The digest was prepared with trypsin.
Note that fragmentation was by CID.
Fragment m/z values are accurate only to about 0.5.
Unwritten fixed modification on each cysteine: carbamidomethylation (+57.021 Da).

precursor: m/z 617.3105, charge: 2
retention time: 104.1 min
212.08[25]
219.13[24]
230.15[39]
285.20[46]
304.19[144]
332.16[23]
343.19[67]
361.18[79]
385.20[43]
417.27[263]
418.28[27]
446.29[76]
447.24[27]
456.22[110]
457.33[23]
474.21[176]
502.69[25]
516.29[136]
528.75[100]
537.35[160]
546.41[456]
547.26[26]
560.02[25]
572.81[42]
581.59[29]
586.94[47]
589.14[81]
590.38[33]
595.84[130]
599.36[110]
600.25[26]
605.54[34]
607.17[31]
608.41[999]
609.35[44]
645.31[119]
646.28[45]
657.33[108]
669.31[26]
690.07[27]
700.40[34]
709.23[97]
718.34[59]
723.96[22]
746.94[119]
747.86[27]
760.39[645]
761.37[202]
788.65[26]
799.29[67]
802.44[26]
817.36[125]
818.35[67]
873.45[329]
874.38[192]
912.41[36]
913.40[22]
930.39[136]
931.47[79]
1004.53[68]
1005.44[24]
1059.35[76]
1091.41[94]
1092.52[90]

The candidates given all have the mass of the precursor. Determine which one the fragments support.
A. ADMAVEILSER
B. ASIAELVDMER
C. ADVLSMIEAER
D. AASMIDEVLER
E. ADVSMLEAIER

D.

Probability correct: 99%
Assignments: b3-H2O at 212.08, b3 at 230.15, y2 at 304.19, b4-H2O at 343.19, b4 at 361.18, y3 at 417.27, y3 13C at 418.28, b5-H2O at 456.22, b5-H2O 13C at 457.33, b5 at 474.21, y8++ at 502.69, y4 at 516.29, y9-H2O++ at 537.35, y9++ at 546.41, b6 at 589.14, p-H2O++ at 608.41, y5 at 645.31, y5 13C at 646.28, b7-H2O at 700.40, b7 at 718.34, y6 at 760.39, y6 13C at 761.37, b8-H2O at 799.29, b8 at 817.36, b8 13C at 818.35, y7 at 873.45, y7 13C at 874.38, b9-H2O at 912.41, b9-H2O 13C at 913.40, b9 at 930.39, b9 13C at 931.47, y8 at 1004.53, y8 13C at 1005.44, b10 at 1059.35, y9 at 1091.41